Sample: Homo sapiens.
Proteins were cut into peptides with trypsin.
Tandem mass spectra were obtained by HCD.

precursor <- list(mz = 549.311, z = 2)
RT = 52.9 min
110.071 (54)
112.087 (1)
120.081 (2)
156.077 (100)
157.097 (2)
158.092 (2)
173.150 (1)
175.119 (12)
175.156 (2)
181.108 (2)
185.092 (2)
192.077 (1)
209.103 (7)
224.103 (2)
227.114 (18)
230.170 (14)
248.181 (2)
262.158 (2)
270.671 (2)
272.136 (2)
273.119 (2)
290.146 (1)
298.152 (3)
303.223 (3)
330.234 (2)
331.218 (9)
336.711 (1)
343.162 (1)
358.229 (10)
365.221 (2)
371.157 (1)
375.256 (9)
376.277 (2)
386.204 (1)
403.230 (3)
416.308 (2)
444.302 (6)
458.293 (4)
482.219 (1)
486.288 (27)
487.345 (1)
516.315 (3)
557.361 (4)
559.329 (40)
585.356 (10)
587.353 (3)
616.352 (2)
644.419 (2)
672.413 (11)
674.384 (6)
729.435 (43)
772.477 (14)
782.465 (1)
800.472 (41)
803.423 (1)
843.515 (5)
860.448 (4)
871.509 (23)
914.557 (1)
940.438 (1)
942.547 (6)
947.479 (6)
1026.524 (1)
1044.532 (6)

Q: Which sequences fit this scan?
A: [+229.1629]-TIDLGAAAH, probability 0.99

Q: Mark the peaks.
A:
110.071 H immonium
156.077 y1
209.103 y2-H2O
227.114 y2
230.170 intact tag
298.152 y3
303.223 a1
331.218 b1
416.308 a2
444.302 b2
559.329 b3
644.419 a4
672.413 b4
729.435 b5
772.477 a6
782.465 b6-H2O
800.472 b6
843.515 a7
871.509 b7
914.557 a8
942.547 b8